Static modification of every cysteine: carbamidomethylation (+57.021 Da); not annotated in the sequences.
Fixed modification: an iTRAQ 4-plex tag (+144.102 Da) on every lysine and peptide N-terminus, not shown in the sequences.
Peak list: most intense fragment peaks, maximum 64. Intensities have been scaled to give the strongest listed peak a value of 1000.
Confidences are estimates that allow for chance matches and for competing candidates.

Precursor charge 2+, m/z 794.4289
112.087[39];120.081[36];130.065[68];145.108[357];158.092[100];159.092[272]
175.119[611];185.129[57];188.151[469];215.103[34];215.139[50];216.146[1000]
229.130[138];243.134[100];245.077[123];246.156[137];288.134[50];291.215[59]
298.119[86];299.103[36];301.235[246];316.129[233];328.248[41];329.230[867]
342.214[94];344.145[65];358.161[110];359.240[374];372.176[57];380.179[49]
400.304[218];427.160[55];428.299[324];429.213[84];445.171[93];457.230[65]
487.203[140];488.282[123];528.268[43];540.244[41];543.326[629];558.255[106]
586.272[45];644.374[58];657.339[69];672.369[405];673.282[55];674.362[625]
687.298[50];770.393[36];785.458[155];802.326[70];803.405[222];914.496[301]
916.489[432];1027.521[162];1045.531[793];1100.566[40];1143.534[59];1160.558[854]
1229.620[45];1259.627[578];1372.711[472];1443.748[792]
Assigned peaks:
ion	m/z
y1 +R	175.12
y2 +A	246.16
y3 +I	359.24
y4 +E	488.28
y5 +W	674.36
y6 +E	803.41
y7 +L	916.49
y8 +E	1045.53
y9 +D	1160.56
y10 +V	1259.63
y11 +L	1372.71
b1 +A	216.15
b2 +L	329.23
b3 +V	428.30
b4 +D	543.33
b5 +E	672.37
b6 +L	785.46
b7 +E	914.50
b8 +W	1100.57
b9 +E	1229.62
y1-NH3	158.09
y2-NH3	229.13
y3-NH3	342.21
y5-NH3	657.34
y8-H2O	1027.52
y9-NH3	1143.53
a1	188.15
a2	301.24
a3	400.30
a5	644.37
int. IA	185.13
int. VD	215.10
int. EL-CO	215.14
int. EL	243.13
int. DE	245.08
int. EW-CO	288.13
int. EW-H2O	298.12
int. EW	316.13
int. VDE	344.15
int. DEL	358.16
int. ELE	372.18
int. EWE-H2O	427.16
int. LEW	429.21
int. EWE	445.17
int. LVDE	457.23
int. DELE	487.20
int. ELEW	558.26
Imm-R-NH3	112.09
Imm-W	159.09
whole tag	145.11
Matches: {"ALVDELEWEIAR": 0.99}
Theoretical neutral mass: 1586.8426 Da
Share of listed intensity explained: 90%
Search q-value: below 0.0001
From protein: Protein canopy homolog 2 (Cnpy2, Q9QXT0)
Location: 33-44
Organism: Mus musculus
Order not shown by the fragments: none

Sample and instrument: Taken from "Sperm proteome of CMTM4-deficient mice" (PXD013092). Derived from Mus musculus. Experimental condition: material: sperm; itraq mix: Cmtm4 knockout and wild type. The sample was digested using trypsin. The peptides were measured on Q Exactive.